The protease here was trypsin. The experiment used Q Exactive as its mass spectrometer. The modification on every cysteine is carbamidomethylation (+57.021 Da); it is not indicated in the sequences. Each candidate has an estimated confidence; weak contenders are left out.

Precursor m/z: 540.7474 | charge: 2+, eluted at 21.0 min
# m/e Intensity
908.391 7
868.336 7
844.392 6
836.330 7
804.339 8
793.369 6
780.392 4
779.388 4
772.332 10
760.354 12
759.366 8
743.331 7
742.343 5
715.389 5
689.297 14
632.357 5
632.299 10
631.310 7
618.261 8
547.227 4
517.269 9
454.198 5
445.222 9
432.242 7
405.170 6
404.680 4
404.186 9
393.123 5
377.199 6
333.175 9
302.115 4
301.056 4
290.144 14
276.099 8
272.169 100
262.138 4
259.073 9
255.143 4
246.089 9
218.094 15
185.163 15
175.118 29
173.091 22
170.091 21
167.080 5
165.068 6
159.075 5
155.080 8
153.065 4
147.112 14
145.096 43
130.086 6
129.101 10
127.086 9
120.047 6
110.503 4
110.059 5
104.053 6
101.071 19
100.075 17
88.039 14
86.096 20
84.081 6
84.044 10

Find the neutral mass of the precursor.
1079.480 Da. Working: subtract the proton mass 1.00728 from the m/z, then multiply by 2.

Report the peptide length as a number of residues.
Peptide length = 10 residues.

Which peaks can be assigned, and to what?
147.11 y1, 262.14 y2, 333.18 y3, 432.24 y4, 793.37 y7, 908.39 y8, 173.09 b2, 129.10 y1-H2O, 130.09 y1-NH3, 155.08 b2-H2O, 145.10 a2, 84.08 K-NH3 immonium, 88.04 D immonium, 104.05 M immonium

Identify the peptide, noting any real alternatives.
ATDDM[+15.9949]VVADK - 0.99
Apparently also in the isolation window: NMM[+15.9949]AACDPR (2+), giving 175.12 y1, 246.09 b2, 272.17 y2, 393.12 b3, 547.23 y4, 618.26 y5, 689.30 y6, 836.33 y7